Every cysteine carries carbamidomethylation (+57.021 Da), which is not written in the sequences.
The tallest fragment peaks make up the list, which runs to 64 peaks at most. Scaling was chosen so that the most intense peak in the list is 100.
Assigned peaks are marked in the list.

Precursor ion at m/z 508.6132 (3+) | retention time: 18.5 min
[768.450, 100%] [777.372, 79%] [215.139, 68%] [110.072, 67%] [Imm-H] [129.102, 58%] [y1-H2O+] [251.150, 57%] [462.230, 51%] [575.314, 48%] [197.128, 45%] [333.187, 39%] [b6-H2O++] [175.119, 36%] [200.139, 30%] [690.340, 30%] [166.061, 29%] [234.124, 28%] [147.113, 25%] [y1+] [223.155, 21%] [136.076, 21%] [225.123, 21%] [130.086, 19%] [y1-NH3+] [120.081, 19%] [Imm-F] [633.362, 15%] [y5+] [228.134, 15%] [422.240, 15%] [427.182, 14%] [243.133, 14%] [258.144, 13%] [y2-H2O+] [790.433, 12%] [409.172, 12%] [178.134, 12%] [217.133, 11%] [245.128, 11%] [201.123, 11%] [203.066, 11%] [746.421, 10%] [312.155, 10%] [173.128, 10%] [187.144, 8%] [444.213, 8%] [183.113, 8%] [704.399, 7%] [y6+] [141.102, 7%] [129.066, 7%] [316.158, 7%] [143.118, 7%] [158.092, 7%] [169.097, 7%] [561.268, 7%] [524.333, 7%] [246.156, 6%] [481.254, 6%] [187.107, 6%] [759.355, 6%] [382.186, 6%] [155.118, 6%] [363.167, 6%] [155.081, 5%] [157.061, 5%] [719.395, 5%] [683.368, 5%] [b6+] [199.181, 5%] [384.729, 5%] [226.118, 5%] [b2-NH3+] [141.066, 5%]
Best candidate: KNIEPTHAPFIEK, 0.90
PTMs: none; Mass error: +2.2 ppm; Matched intensity: 22%; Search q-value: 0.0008; From protein: Microtubule-actin cross-linking factor 1, isoforms 6/7 (MACF1, O94854); Taxon: Homo sapiens

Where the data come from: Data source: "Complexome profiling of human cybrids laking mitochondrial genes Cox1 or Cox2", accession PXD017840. Sample origin: Homo sapiens. Sample conditions: run type: fraction series; strain: 143B osteosarcoma-derived cybrid; genotype: lacking mitochondrial MT-CO2 (Cox2); extract: blue-native gel slice, in-gel tryptic digest; fraction: 36. The peptides result from digestion with trypsin. For these measurements the instrument was Q Exactive and fragmentation was done by HCD.